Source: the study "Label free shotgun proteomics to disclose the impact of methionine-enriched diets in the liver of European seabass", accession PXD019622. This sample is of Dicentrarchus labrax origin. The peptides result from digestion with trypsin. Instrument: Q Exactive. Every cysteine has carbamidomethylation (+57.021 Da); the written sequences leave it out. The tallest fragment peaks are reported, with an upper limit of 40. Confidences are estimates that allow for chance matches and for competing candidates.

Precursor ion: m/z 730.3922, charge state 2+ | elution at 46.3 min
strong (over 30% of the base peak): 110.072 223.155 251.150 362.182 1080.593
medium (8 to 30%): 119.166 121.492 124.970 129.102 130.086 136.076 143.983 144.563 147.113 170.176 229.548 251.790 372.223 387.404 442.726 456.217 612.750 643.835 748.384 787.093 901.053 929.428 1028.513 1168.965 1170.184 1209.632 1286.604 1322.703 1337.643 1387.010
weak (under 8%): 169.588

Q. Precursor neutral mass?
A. 1458.770 Da, obtained as 2 × (m/z − 1.00728).

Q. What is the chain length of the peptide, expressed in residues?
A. A total of 13 residues.

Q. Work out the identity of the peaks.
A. y1 at 147.113, y10 at 1080.593, y11 at 1209.632, y12 at 1322.703, b2 at 251.150, b8 at 929.428, b9 at 1028.513, y1-H2O at 129.102, y1-NH3 at 130.086, b3-H2O at 362.182, b8-H2O++ at 456.217, a2 at 223.155, imm(H) at 110.072, imm(Y) at 136.076

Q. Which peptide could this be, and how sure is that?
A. HLEPSTTYVVSVK
Probability correct: 0.99